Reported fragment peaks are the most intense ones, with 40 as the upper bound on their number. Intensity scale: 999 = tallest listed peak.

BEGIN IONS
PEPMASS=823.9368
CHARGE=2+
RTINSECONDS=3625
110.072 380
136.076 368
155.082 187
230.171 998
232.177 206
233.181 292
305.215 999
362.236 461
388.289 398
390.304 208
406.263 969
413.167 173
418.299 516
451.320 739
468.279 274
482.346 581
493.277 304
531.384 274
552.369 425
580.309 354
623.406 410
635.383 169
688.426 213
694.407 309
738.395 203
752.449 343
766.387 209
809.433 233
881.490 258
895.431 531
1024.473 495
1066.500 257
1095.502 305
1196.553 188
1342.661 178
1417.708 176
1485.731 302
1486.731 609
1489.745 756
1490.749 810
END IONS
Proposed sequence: [+304.2071]-GMSWEEATK[+304.2071] (prob. 99%)
Modified residues: a TMTpro tag on the N-terminus and a TMTpro tag on K9
Chemical formula: C60[13C]14H117N13[15N]4O22S
Monoisotopic mass: 1645.8631 Da
Mass error: -2.5 ppm
Share of listed intensity explained: 39%
Cleavages seen: 8 of 8
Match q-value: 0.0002
From protein: Protein strawberry notch homolog 1 (SBNO1, A3KN83)
Residues: 1185-1193
Protein's organism: Homo sapiens
Residues whose order the peaks leave open: none
Peak labels:
305.215 → cleaved tag
362.236 → b1
451.320 → y1
493.277 → b2
552.369 → y2
580.309 → b3
623.406 → y3
738.395 → a4
752.449 → y4
766.387 → b4
881.490 → y5
895.431 → b5
1024.473 → b6
1095.502 → b7
1196.553 → b8

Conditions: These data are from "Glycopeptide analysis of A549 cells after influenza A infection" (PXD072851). Recorded for this sample: organism: Homo sapiens; influenza A virus; strain: A549; material: cells; fraction: F13. Digest: trypsin. The fragments were produced by HCD.